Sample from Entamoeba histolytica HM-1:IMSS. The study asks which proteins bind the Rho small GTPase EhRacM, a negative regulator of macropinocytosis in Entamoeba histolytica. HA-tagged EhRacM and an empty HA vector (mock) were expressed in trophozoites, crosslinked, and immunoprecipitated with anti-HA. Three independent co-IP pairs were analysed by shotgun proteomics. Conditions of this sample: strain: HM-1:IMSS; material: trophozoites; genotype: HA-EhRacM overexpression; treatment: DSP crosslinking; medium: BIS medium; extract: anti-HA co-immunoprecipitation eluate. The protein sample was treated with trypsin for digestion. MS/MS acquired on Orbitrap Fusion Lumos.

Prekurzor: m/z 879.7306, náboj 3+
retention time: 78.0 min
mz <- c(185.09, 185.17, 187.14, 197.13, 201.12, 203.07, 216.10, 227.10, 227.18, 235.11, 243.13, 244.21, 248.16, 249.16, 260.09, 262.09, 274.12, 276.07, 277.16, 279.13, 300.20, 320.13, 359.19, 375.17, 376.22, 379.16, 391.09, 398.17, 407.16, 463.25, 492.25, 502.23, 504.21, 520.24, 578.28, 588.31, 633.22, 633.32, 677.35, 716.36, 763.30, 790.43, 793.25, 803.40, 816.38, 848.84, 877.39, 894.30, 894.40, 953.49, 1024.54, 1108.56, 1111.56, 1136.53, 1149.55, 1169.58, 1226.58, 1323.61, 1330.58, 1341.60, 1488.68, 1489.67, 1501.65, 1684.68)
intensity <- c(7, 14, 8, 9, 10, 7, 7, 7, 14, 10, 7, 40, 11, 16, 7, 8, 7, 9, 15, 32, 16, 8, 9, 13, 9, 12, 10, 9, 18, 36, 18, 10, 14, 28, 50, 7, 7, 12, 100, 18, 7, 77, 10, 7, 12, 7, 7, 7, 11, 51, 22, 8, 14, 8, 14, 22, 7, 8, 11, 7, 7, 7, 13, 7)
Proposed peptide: ISDGFITC[+57.0215]LEC[+57.0215]DDSAYIVDSQTK
How sure: secure
Alternative assignments: none
Formula: C111H173N27O43S2
Mass error: +2.9 ppm
Share of listed intensity explained: 69%
Protein match: Gal/GalNAc lectin subunit Igl2 (EHI_065330, C4M6L0)
Neutral mass: 2636.170 Da
Interpreted peaks: 201.12 = b2; 203.07 = int. SD; 216.10 = int. SQ; 235.11 = int. AY; 243.13 = int. LE; 248.16 = y2; 249.16 = int. YI-CO; 260.09 = int. SDG; 262.09 = int. TC[+57.0215]; 274.12 = int. C[+57.0215]L; 276.07 = int. C[+57.0215]D; 277.16 = int. YI; 320.13 = int. DGF; 359.19 = y3-NH3; 375.17 = int. ITC[+57.0215]; 376.22 = y3; 391.09 = int. C[+57.0215]DD; 407.16 = int. SDGF; 463.25 = y4; 492.25 = a5; 502.23 = b5-H2O; 504.21 = int. TC[+57.0215]LE; 520.24 = b5; 578.28 = y5; 633.32 = b6; 677.35 = y6; 716.36 = b7-H2O; 790.43 = y7; 894.40 = b8; 953.49 = y8; 1024.54 = y9; 1111.56 = y10; 1136.53 = b10; 1226.58 = y11; 1323.61 = y12-H2O; 1341.60 = y12; 1501.65 = y13; 1684.68 = b15